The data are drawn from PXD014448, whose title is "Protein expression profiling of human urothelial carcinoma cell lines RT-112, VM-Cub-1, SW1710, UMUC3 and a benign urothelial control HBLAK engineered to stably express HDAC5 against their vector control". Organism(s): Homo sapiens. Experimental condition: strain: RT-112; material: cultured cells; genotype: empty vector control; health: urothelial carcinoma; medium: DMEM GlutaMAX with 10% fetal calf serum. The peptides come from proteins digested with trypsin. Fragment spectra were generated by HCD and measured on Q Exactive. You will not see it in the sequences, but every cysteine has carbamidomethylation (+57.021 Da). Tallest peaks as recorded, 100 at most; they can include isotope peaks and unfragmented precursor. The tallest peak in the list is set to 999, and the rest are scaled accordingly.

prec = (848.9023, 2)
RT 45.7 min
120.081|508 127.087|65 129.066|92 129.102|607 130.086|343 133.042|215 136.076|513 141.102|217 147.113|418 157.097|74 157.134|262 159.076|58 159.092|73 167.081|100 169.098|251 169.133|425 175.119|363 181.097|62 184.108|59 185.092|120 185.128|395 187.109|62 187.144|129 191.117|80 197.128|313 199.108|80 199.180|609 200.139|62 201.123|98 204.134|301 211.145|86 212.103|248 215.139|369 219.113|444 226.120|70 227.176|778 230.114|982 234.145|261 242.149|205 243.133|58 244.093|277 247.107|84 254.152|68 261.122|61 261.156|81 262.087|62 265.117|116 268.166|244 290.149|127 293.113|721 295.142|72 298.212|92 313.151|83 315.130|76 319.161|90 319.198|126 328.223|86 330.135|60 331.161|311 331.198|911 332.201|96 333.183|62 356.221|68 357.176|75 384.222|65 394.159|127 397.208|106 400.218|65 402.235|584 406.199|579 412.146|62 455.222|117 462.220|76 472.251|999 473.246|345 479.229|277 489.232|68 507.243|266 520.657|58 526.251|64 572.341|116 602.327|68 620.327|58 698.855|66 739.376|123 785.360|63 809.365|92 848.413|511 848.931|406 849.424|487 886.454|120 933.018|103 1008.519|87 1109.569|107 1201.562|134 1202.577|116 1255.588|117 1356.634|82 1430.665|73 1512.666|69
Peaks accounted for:
147.113,y1 +K
234.145,y2 +S
331.198,y3 +P
402.235,y4 +A
572.341,y6 +AV
1008.519,y9 +CLY
1109.569,y10 +T
185.128,b2 +LA
242.149,b3 +G
357.176,b4 +D
129.102,y1-H2O
130.086,y1-NH3
384.222,y4-H2O
157.134,a2
244.093,AGD internal
268.166,VAP internal
315.130,AGDA internal
133.042,immonium C(cam)
136.076,immonium Y
332.201,y3 isotope
Top hit: LAGDACTCLYAVAPSK
Match probability: 0.99
Modified residues: only the fixed ones | Error: -3.5 ppm | Share of listed intensity explained: 27% | Bonds covered: 10 of 15 | From protein: Superkiller complex protein 3 (SKIC3, Q6PGP7) | Species: Homo sapiens | Precursor neutral mass: 1695.790 Da